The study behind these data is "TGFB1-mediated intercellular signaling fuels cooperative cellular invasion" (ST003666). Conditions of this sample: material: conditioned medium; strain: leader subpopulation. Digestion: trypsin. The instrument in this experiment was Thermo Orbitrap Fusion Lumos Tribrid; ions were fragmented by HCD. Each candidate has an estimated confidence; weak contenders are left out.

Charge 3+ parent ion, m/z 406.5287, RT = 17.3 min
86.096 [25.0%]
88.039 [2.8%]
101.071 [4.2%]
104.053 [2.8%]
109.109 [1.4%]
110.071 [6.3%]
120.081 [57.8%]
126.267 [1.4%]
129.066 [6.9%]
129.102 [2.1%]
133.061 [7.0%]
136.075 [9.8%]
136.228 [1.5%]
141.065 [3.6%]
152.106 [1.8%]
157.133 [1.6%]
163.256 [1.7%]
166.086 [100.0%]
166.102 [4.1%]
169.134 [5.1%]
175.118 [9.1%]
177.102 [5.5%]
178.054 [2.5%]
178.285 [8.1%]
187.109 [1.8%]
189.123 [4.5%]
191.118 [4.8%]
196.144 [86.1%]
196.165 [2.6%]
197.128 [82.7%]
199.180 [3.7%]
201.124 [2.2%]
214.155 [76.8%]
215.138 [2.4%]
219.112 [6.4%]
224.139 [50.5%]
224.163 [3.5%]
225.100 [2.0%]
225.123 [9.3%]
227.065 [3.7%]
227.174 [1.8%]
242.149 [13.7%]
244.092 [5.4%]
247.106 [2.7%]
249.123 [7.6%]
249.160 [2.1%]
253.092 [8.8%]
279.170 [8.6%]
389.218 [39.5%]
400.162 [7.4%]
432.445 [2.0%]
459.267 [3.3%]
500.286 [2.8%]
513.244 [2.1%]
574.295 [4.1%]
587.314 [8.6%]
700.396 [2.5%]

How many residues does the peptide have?
10 residues in total.

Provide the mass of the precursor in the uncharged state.
1216.564 Da; that is (m/z − 1.00728) times 3.

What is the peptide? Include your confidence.
* DHFLMDGQVR (probable, 95%)

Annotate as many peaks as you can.
120.081 immonium F, 86.096 immonium L/I, 175.118 y1, 253.092 b2, 400.162 b3, 110.071 immonium H, 101.071 immonium Q, 574.295 y5, 459.267 y4, 88.039 a1, 104.053 immonium M, 513.244 b4, 225.100 a2

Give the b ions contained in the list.
b2, b3 and b4.

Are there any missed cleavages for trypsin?
Count: 0.

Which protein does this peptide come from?
Semaphorin-4B (SEMA4B, Q9NPR2), residues 425 to 434.